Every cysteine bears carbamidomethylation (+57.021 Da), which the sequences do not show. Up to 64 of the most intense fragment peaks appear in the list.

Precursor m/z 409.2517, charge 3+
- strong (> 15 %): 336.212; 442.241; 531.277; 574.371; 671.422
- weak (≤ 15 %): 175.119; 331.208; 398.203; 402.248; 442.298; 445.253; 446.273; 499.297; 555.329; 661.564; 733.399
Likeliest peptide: RLGDLPGLTRK (prob. 0.90)
Chemical formula: C53H96N18O15
Monoisotopic mass: 1224.7303 Da
Matched intensity: 60%
Cleavages seen: 3 of 10
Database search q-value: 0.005
Observed mass: 1224.733 Da
Residues the ladder does not order: R1-D4, G7-K11
Marked peaks: y5 574.371, y6 +P 671.422, y6²⁺ 336.212, b4 442.241, b5 +L 555.329

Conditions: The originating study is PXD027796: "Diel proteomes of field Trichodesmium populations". Sample details: organism: Trichodesmium; material: colonies of mixed morphology; setting: open ocean surface, subtropical Atlantic; extract: SDS protein extract, tryptic digest. Peptides were generated by digestion with trypsin. Instrument: Q Exactive HF.